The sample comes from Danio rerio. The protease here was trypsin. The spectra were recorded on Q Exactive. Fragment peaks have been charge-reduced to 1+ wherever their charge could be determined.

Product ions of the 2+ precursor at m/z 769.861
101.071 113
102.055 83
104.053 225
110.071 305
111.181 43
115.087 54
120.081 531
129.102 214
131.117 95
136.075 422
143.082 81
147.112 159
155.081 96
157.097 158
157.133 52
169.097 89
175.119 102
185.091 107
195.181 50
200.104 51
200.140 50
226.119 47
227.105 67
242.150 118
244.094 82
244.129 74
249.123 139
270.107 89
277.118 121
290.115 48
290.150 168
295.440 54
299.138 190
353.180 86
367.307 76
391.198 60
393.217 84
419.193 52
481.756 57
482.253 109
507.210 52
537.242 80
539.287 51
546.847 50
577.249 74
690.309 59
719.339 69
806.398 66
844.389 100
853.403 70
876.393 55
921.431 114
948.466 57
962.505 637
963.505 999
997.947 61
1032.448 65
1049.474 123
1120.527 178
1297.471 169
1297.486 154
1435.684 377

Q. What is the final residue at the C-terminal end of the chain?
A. Lysine, written K.

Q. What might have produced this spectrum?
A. AAFEAQDDQAVM[Oxidation]VK
Confidence in the match: near certain, 99%

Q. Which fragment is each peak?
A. 101.071 immonium Q, 102.055 immonium E, 104.053 immonium M, 115.087 a2+, 120.081 immonium F, 129.102 y1-H2O+, 143.082 b2+, 147.112 y1+, 290.150 b3+, 391.198 a4+, 393.217 y3+, 419.193 b4+, 690.309 y12-NH3++, 806.398 y7+, 921.431 y8+, 1032.448 y9-NH3+, 1049.474 y9+, 1120.527 y10+

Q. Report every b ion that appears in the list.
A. b2, b3 and b4.

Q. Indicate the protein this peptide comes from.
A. Talin-1 isoform X1 (tln1, A0A8M2B1K5), residues 2494 to 2507.